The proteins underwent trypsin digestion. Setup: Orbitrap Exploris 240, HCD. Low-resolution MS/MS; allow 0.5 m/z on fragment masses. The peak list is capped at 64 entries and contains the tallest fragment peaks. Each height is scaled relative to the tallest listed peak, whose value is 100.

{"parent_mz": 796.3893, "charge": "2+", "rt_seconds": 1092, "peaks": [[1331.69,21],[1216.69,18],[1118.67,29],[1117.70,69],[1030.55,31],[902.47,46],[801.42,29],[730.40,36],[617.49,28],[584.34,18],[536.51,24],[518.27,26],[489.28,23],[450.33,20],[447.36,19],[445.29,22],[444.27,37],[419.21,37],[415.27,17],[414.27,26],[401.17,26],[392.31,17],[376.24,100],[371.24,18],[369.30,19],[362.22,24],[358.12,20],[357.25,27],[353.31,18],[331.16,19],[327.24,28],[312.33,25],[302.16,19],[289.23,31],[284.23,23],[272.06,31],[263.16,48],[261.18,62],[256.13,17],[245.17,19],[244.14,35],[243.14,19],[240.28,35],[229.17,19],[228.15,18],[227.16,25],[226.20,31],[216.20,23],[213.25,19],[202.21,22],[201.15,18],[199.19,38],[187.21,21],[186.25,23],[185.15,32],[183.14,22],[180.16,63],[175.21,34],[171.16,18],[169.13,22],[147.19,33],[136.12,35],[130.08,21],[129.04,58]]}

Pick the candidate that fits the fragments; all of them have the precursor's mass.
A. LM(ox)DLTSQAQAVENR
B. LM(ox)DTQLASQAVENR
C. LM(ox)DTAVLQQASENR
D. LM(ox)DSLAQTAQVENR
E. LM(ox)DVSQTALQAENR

Answer E: LM(ox)DVSQTALQAENR.

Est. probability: 99%
Fragment ions:
175.21  y1+
243.14  b2-H2O+
261.18  b2+
289.23  y2+
376.24  b3+
392.31  y7-H2O++
401.17  y7++ or y3-NH3+
447.36  a4+
489.28  y4+
617.49  y5+
730.40  y6+
801.42  y7+
902.47  y8+
1030.55  y9+
1117.70  y10+
1118.67  y10+ iso1
1216.69  y11+
1331.69  y12+